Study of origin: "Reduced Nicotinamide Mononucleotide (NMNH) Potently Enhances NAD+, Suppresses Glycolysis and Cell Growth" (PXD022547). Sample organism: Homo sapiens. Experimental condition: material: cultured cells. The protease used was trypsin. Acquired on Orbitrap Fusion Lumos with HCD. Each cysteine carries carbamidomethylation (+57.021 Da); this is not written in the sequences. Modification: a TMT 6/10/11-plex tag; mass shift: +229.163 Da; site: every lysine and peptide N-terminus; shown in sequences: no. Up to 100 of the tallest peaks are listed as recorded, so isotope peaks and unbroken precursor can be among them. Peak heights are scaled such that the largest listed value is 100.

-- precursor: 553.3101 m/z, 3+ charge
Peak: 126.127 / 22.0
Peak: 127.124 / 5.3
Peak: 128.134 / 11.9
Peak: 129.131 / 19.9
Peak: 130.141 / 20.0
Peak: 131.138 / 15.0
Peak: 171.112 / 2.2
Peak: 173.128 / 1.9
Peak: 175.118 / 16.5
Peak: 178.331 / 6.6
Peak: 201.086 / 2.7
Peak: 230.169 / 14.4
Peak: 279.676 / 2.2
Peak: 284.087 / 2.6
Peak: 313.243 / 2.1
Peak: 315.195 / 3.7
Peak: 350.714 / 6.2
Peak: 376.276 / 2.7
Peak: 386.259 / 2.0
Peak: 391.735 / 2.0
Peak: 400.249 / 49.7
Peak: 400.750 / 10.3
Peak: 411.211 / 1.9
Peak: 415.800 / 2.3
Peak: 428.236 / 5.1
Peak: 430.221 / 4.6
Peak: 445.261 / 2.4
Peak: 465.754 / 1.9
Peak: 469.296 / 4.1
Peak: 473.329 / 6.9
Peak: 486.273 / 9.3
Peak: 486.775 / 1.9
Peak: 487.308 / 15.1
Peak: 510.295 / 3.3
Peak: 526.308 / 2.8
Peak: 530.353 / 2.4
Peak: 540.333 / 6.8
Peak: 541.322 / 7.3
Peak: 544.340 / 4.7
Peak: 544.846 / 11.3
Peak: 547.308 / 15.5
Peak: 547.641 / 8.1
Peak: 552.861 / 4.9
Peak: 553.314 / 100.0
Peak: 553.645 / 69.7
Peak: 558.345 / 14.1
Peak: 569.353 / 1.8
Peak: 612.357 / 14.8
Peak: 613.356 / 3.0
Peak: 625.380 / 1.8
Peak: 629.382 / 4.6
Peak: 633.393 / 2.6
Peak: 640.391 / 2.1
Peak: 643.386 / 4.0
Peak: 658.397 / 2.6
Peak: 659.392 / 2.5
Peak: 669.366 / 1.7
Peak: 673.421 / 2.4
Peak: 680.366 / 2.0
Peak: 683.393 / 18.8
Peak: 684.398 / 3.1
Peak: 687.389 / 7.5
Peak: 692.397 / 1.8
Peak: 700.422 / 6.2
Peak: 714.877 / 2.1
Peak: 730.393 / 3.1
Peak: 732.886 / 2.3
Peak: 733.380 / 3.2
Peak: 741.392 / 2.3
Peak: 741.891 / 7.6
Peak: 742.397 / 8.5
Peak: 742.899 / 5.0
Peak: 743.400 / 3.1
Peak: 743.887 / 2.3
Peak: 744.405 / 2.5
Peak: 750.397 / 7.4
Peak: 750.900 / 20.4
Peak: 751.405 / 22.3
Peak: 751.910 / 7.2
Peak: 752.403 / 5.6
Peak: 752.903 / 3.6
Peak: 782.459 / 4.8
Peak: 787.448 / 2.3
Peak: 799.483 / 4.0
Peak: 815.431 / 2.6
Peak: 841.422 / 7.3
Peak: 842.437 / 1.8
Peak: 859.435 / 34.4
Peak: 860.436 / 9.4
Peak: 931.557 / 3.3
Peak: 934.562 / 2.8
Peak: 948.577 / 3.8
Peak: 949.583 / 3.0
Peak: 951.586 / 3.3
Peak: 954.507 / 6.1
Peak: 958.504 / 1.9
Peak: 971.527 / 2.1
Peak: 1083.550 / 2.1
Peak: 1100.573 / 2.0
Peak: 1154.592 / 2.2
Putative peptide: LSGAAARGDVQEVR (confidence 75%); LSGAAARDGVQEVR (confidence 15%)
Two adjacent residues could be the other way round.
Neutral mass: 1656.908 Da
Fragment assignments (first sequence): 553.31 (prec+++), 553.65 (prec+++ isotope), 126.13 (reporter), 130.14 (reporter), 129.13 (reporter), 175.12 (y1), 547.31 (prec-H2O+++), 487.31 (b3), 131.14 (reporter), 612.36 (y5-H2O), 230.17 (whole tag), 558.35 (b4), 128.13 (reporter), 742.40 (b13++), 547.64 (prec-H2O+++ isotope), 540.33 (b4-H2O), 700.42 (b6), 127.12 (reporter), 742.90 (b13++ isotope), 629.38 (b5), 469.30 (b3-H2O), 743.40 (b13++ 2nd isotope), 613.36 (y5-H2O isotope), 530.35 (a4), 1154.59 (y11-NH3), 1083.55 (y10-NH3), 1100.57 (y10), 958.50 (y8)